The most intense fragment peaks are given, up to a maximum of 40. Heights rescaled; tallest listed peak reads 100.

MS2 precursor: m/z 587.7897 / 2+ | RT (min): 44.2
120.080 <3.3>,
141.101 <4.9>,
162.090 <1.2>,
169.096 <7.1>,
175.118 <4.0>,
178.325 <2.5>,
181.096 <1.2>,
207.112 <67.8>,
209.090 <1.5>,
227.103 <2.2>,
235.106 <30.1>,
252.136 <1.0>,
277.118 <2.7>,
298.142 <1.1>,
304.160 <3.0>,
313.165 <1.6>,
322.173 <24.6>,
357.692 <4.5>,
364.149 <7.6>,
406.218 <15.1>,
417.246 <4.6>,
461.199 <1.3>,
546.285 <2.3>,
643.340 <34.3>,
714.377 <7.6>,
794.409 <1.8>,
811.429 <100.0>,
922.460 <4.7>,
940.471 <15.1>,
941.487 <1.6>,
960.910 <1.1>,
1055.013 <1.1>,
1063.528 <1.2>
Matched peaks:
- y(1) +R, 175.118
- y(2) +E, 304.160
- y(3) +I, 417.246
- y(4) +E, 546.285
- y(5) +P, 643.340
- y(5)(2+), 322.173
- y(6) +A, 714.377
- y(6)(2+), 357.692
- y(7) +P, 811.429
- y(7)(2+), 406.218
- y(8) +E, 940.471
- b(2) +SF, 235.106
- b(3) +E, 364.149
- b(4) +P, 461.199
- y(5)-18(2+), 313.165
- y(7)-17, 794.409
- y(8)-18, 922.460
- a(2), 207.112
- internal PA-28, 141.101
- internal PA, 169.096
- internal EP-18, 209.090
- internal EP, 227.103
- internal FE, 277.118
- immonium F, 120.080
Proposed peptide: SFEPAPEIER - 99%
Mods: none | Elemental formula: C52H79N13O18 | Precursor error: -1.5 ppm | Share of listed intensity explained: 97% | Observed mass: 1173.565 Da

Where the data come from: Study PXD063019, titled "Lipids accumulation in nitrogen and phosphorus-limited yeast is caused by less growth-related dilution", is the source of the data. Species in the dataset: Yarrowia lipolytica and Rhodotorula toruloides. Experimental condition: strain: IFO0880; material: cells; method: label-free data-dependent acquisition, Orbitrap Fusion Lumos. Digest: trypsin. Spectra were acquired by HCD fragmentation.